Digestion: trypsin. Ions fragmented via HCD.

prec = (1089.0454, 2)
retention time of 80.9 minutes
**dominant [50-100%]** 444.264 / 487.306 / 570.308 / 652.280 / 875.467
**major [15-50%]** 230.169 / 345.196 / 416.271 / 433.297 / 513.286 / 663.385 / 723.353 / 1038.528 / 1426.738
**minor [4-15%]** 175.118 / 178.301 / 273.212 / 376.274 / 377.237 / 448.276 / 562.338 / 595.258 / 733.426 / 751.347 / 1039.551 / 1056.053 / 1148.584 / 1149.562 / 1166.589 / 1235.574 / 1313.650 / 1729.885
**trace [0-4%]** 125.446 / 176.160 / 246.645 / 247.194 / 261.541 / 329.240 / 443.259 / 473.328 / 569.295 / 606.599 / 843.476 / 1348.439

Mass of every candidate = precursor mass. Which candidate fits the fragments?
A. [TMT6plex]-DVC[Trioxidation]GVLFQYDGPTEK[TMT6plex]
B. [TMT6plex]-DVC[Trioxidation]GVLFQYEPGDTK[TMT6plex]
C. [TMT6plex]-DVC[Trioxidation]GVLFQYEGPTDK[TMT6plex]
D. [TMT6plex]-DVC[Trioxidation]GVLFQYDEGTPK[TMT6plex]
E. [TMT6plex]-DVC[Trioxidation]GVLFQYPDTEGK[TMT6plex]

E; [TMT6plex]-DVC[Trioxidation]GVLFQYPDTEGK[TMT6plex].

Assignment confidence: 90%
Fragment ions:
| m/z | ion |
|---|---|
| 875.467 | y6 |
| 444.264 | b2 |
| 652.280 | b4 |
| 230.169 | intact tag |
| 345.196 | b1 |
| 663.385 | y4 |
| 433.297 | y2 |
| 1038.528 | y7 |
| 416.271 | a2 |
| 723.353 | a5 |
| 1426.738 | y10 |
| 751.347 | b5 |
| 1313.650 | y9 |
| 595.258 | b3 |
| 376.274 | y1 |
| 1166.589 | y8 |
| 562.338 | y3 |
| 1149.562 | y8-NH3 |
| 1148.584 | y8-H2O |